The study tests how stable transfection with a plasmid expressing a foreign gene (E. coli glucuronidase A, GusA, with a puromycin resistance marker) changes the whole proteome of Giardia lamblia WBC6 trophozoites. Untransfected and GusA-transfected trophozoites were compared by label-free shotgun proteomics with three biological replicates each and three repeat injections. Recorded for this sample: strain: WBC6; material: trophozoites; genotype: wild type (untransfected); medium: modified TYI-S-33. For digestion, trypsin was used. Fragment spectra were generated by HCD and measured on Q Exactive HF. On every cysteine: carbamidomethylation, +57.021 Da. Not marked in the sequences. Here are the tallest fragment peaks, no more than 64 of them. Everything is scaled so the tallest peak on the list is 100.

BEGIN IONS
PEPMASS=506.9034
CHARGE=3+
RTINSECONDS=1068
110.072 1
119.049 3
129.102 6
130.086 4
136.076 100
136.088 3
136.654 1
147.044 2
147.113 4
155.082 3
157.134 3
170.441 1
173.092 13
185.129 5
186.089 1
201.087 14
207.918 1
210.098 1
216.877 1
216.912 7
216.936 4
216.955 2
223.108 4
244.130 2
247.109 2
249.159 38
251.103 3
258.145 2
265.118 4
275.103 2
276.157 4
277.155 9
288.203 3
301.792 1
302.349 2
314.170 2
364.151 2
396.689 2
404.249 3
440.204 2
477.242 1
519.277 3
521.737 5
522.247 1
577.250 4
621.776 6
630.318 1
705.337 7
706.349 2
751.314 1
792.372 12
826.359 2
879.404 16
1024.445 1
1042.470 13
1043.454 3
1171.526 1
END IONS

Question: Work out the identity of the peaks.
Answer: imm Y (136.08); a2 (249.16); y8 (879.40); int AE (201.09); int AE-CO (173.09); y9 (1042.47); y7 (792.37); b2 (277.16); y6 (705.34); y1-H2O (129.10); y11(2+) (621.78); int LA (185.13); y9(2+) (521.74); int YS-CO (223.11); y1-NH3 (130.09); y1 (147.11); y10-H2O(2+) (577.25); y2 (276.16); y4 (519.28); int YS (251.10); int LA-CO (157.13); y3 (404.25); int LAE (314.17); y2-H2O (258.15); int AEY (364.15); int DK (244.13); y8(2+) (440.20); y7(2+) (396.69)

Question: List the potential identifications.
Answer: YLAEYSSGEDKEK (confidence 99%)

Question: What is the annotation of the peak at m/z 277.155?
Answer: The signal at m/z 277.155 is annotated b2: the first 2 residues (YL), charge 1+.

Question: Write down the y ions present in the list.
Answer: y1, y2, y3, y4, y6, y7, y8, y9 and y11.